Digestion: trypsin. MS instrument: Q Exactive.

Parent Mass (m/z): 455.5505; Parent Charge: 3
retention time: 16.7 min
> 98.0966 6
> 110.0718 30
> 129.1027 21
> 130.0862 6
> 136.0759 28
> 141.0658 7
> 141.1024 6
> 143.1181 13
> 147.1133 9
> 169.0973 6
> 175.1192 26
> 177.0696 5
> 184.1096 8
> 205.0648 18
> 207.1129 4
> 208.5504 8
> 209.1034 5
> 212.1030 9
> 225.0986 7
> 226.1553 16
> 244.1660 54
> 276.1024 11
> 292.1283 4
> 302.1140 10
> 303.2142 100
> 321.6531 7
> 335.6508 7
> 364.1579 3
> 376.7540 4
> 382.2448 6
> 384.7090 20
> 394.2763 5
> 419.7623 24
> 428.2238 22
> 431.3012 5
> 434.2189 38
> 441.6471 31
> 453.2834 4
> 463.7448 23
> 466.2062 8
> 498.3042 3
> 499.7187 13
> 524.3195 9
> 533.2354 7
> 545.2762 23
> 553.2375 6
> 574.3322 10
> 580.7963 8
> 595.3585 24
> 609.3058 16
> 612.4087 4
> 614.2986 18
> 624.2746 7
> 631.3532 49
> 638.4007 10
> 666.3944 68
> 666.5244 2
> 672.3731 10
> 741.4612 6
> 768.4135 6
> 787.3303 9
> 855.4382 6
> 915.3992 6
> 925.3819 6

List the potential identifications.
M(+15.99)GAYASHGGVDKR 99%

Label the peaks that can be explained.
110.0718 (immonium H); 136.0759 (immonium Y); 141.0658 (b2-CH4SO); 175.1192 (y1); 177.0696 (a2); 205.0648 (b2); 212.1030 (b3-CH4SO); 225.0986 (internal SH); 276.1024 (b3); 292.1283 (internal GAY); 303.2142 (y2); 384.7090 (y7²⁺); 428.2238 (y8²⁺); 434.2189 (parent-CH4SO³⁺); 463.7448 (y9²⁺); 533.2354 (b6-CH4SO); 545.2762 (y10²⁺); 574.3322 (y5); 580.7963 (y11²⁺); 609.3058 (y12²⁺); 631.3532 (y6); 768.4135 (y7); 855.4382 (y8)

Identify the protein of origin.
Alkyl hydroperoxide reductase AhpD (ahpD, A0A102LMR2, Burkholderia ubonensis), residues 104 to 116.

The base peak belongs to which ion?
For m/z 303.2142, the assignment is y2: the last 2 residues (KR), charge 1+.

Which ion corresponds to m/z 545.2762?
The ion at m/z 545.2762 is y10²⁺, corresponding to the last 10 residues (YASHGGVDKR), charge 2+.

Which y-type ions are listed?
y1, y2, y5, y6, y7, y8, y9, y10, y11 and y12.